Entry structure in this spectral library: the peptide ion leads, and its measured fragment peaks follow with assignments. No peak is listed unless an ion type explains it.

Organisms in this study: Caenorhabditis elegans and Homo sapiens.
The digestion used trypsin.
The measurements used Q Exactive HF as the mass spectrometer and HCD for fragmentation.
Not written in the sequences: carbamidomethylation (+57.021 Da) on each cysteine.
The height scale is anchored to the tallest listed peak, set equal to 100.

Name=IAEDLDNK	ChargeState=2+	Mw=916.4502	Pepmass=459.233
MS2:
• 804.377 → 11.3 = y(7)+,
• 733.341 → 5.6 = y(6)+,
• 715.324 → 2.3 = y(6)-H2O+,
• 604.299 → 4.3 = y(5)+,
• 587.265 → 1.0 = y(5)-NH3+,
• 489.267 → 6.6 = y(4)+,
• 429.196 → 1.6 = b(4)+,
• 376.183 → 6.6 = y(3)+,
• 359.155 → 2.9 = y(3)-NH3+,
• 358.167 → 1.0 = y(3)-H2O+,
• 344.144 → 2.2 = internal DLD,
• 316.115 → 7.4 = internal AED,
• 261.156 → 18.6 = y(2)+,
• 245.076 → 3.6 = internal ED,
• 244.129 → 3.6 = y(2)-NH3+,
• 229.118 → 3.6 = internal DL,
• 227.066 → 1.2 = internal ED-H2O,
• 217.082 → 2.1 = internal ED-CO,
• 201.123 → 3.8 = internal DL-CO,
• 201.087 → 3.9 = internal AE,
• 185.129 → 13.3 = b(2)+,
• 173.092 → 2.2 = internal AE-CO,
• 157.134 → 24.6 = a(2)+,
• 147.113 → 6.2 = y(1)+,
• 130.086 → 3.1 = y(1)-NH3+,
• 129.102 → 12.4 = y(1)-H2O+,
• 102.055 → 3.0 = immonium E,
• 88.039 → 1.9 = immonium D,
• 87.056 → 1.1 = immonium N,
• 86.097 → 100.0 = immonium L/I,
• 84.082 → 4.3 = immonium K-NH3,
• 84.045 → 2.1 = immonium E-H2O
//
Match confidence: 99%